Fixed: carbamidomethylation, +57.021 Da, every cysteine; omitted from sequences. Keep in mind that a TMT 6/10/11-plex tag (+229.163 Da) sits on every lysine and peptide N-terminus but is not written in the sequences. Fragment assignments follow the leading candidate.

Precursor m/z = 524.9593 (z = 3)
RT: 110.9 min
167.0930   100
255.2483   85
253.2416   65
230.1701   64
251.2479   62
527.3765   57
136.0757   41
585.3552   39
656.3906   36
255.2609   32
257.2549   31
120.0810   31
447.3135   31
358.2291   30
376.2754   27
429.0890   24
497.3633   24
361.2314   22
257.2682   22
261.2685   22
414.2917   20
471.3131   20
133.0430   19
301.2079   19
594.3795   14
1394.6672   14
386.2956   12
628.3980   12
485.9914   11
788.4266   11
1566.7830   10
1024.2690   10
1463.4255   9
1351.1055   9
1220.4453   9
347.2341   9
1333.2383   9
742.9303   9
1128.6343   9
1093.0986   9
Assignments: y1+ 376.2754, y2+ 447.3135, y3+ 594.3795, b2+ 358.2291, b3+ 471.3131, b4+ 585.3552, b5+ 656.3906, a5+ 628.3980, imm(F) 120.0810, imm(C(cam)) 133.0430, imm(Y) 136.0757, whole tag 230.1701
Peptide matches:
* GALNACYFAK - secure
Modified residues: only the fixed ones
Precursor error: +1.6 ppm
Share of listed intensity explained: 33%
Bond coverage: 7 of 9
From protein: Kynurenine 3-monooxygenase (KMO, A0A3Q2CHD3)
Stretches of unproven order: G1-A2, C6-Y7

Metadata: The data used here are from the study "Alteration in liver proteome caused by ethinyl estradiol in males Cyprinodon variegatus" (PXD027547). Species of origin: Cyprinodon variegatus. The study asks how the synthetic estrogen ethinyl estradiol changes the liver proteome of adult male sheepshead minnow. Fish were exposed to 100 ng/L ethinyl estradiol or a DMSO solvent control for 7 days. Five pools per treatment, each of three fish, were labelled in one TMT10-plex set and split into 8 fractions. Experimental condition: run type: fraction series; material: liver; sex: male; TMT mix: 5 ethinyl estradiol 100 ng/L pools and 5 solvent control (DMSO) pools; time: 7 days exposure. Proteolysis was carried out with trypsin. Acquisition was done on LTQ Orbitrap Elite.